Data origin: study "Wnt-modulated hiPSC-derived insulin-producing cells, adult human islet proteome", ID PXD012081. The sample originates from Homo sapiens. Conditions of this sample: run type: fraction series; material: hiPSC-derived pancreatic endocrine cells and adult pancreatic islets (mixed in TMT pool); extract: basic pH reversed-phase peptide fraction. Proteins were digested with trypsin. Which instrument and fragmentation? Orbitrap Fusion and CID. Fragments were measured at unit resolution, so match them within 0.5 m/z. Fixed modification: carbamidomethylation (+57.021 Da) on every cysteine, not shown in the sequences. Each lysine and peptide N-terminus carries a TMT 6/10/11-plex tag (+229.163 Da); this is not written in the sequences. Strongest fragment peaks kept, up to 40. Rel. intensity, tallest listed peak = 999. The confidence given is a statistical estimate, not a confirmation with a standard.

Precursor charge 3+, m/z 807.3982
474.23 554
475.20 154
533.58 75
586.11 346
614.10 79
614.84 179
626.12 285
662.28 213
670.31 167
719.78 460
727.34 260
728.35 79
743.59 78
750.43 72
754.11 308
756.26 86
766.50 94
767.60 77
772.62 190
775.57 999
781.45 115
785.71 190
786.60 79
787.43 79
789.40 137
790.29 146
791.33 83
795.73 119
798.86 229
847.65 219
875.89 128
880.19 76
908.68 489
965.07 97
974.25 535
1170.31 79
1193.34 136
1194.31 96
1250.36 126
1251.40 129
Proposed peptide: GASGPAGPP[Oxidation]GAQGPP[Oxidation]GLQGMP[Oxidation]GER (unlikely)
Interpreted peaks: y4 at 474.23, y4 iso1 at 475.20, y12++ at 614.10, b13++ at 626.12, y6 at 662.28, b6 at 670.31, b7 at 727.34, b7 iso1 at 728.35, b16-H2O++ at 750.43, y7 at 790.29, y7 iso1 at 791.33, y16++ at 798.86, y17++ at 847.65, y18++ at 875.89, b18++ at 880.19, b19++ at 908.68, b20-H2O++ at 965.07, b20++ at 974.25